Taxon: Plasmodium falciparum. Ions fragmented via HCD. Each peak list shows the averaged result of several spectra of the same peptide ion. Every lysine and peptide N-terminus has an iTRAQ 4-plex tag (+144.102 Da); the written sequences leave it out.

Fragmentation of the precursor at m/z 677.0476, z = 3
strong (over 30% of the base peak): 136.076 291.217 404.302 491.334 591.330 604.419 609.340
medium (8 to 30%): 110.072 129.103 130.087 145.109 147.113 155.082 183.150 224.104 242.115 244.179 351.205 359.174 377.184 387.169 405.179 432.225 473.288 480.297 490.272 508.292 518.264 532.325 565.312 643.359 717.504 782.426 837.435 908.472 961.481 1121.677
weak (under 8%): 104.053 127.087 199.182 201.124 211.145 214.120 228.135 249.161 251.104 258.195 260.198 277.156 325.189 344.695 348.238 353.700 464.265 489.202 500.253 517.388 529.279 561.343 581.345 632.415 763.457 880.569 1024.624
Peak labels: 104.053 is imm M, 127.087 is int PG-CO, 136.076 is imm Y, 145.109 is cleaved tag, 155.082 is int PG, 201.124 is int IS, 224.104 is int PGS-H2O, 242.115 is int PGS, 244.179 is b1, 249.161 is int YL-CO, 251.104 is int SY, 277.156 is int YL, 291.217 is y1, 404.302 is y2, 405.179 is int PGSY, 480.297 is a3, 491.334 is y3, 508.292 is b3, 518.264 is int PGSYL, 561.343 is y9++, 581.345 is a4, 591.330 is b4-H2O, 604.419 is y4, 609.340 is b4, 717.504 is y5, 837.435 is b6, 880.569 is y6, 908.472 is b7, 1024.624 is y8, 1121.677 is y9
Top hit: VTYTPMAPGSYLISIK
P(correct): 0.99
Modifications: only the fixed ones; Formula: C89[13C]6H153N19[15N]2O25S; Matched intensity: 71%; Order taken from the database: T2-Y3, P5-M6, G9-S10